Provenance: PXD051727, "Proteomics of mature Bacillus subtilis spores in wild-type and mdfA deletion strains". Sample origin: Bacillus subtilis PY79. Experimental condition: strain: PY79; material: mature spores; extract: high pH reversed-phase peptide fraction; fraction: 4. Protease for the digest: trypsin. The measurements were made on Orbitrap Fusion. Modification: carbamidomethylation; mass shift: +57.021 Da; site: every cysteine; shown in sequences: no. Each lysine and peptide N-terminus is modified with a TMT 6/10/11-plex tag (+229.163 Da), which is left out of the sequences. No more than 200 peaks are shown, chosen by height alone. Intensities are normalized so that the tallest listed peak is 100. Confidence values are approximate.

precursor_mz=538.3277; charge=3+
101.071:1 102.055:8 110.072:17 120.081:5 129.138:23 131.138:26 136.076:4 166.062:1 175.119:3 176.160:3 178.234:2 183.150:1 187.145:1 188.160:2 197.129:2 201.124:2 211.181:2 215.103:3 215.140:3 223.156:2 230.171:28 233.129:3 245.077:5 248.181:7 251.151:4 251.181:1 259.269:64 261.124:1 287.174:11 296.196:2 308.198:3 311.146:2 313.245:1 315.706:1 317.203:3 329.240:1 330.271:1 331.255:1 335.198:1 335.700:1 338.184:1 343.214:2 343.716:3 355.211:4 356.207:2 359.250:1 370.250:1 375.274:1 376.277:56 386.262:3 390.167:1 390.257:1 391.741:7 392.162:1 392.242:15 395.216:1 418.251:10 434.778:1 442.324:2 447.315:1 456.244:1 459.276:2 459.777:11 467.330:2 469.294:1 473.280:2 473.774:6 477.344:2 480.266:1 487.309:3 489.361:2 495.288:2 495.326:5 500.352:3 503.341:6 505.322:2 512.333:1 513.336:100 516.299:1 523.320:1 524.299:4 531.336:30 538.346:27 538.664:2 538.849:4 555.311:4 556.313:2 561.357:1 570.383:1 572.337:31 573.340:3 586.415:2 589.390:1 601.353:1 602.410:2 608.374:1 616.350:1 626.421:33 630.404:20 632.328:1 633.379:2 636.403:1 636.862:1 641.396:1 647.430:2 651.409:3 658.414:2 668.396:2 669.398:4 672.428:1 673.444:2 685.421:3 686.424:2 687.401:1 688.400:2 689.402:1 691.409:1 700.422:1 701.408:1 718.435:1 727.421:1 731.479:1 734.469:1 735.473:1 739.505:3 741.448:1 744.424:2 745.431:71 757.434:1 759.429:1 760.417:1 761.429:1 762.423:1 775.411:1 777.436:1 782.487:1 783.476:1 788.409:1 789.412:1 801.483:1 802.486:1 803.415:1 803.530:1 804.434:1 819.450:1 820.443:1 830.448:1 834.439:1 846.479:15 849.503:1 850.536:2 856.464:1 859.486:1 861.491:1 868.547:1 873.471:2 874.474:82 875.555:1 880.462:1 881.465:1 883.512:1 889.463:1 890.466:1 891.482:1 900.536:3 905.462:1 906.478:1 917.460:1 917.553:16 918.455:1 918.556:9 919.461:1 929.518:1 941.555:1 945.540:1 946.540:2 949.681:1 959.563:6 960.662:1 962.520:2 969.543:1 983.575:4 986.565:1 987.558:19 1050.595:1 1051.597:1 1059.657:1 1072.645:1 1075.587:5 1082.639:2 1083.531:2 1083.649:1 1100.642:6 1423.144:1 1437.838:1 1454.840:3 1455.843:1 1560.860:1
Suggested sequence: STLVN[Deamidated]EILHK, 99%
Monoisotopic mass: 1611.9602 Da
Precursor mass error: +0.7 ppm
Bonds covered: 9 of 9
Protein's organism: Bacillus subtilis
Order not fixed by the main ion series: none
Ions assigned: y1 = 376.277; y2 = 513.336; y3 = 626.421; y4 = 739.505; y5 = 868.547; y5++ = 434.778; y6 = 983.575; y7 = 1082.639; b1 = 317.203; b2 = 418.251; b3 = 531.336; b4 = 630.404; b5 = 745.431; b6 = 874.474; b7 = 987.558; b8 = 1100.642; y1-NH3 = 359.250; y2-H2O = 495.326; y5-H2O = 850.536; b5-H2O = 727.421; b6-H2O = 856.464; b7-H2O = 969.543; a2 = 390.257; a3 = 503.341; a4 = 602.410; a6 = 846.479; a7 = 959.563; a8 = 1072.645; TL-CO internal = 187.145; TL-H2O internal = 197.129; VN[Deamidated] internal = 215.103; TL internal = 215.140; LH-CO internal = 223.156; N[Deamidated]E internal = 245.077; LH internal = 251.151; imm. E = 102.055; imm. H = 110.072; cleaved tag = 230.171; reporter ion = 129.138; reporter ion = 131.138; y7 isotope = 1083.649